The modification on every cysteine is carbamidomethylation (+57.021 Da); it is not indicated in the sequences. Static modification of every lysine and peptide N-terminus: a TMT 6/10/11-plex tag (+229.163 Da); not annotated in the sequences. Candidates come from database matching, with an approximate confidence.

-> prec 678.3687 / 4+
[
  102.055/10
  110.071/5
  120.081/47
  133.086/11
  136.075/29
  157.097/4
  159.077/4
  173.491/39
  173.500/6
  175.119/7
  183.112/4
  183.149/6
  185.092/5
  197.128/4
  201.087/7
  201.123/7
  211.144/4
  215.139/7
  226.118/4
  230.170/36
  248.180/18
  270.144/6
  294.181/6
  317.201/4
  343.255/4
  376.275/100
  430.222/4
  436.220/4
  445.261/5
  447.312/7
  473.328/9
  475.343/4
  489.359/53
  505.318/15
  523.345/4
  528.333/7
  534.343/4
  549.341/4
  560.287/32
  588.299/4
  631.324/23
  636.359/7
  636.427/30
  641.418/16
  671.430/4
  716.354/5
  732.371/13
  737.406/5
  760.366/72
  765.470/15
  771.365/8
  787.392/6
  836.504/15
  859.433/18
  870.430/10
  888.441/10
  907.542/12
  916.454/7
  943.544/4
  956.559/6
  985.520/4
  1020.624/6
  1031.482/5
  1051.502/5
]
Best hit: SQDAEVGDGTTSVTLLAAEFLK (prob. 0.99)
Modified residues: only the fixed ones
Intensity explained: 64%
Bond coverage: 15 of 21
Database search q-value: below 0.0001
Neutral mass: 2709.446 Da
Order taken from the database: G9-L15
Peak assignments:
- 102.055: immonium E
- 120.081: immonium F
- 157.097: internal VG
- 159.077: internal GT
- 183.112: internal VT-H2O
- 197.128: internal TL-H2O
- 201.087: internal AE
- 201.123: internal VT
- 215.139: internal TL
- 230.170: whole tag
- 317.201: b1
- 376.275: y1
- 445.261: b2
- 489.359: y2
- 560.287: b3
- 631.324: b4
- 636.427: y3
- 732.371: a5
- 760.366: b5
- 765.470: y4
- 836.504: y5
- 859.433: b6
- 907.542: y6
- 916.454: b7
- 1020.624: y7
- 1031.482: b8

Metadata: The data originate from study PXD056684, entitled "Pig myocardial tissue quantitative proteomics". The biological source of the sample is Sus scrofa domesticus. Myocardial proteins were digested with trypsin on 30K filters and labelled with TMT10plex. Peptides were separated on a 50 cm C18 nano-column with a 300 min gradient and analysed on an Orbitrap Fusion by DDA with HCD fragmentation. Recorded for this sample: strain: Large White; material: myocardial tissue. enzyme=trypsin. Spectra were acquired by HCD fragmentation; the instrument was Orbitrap Fusion.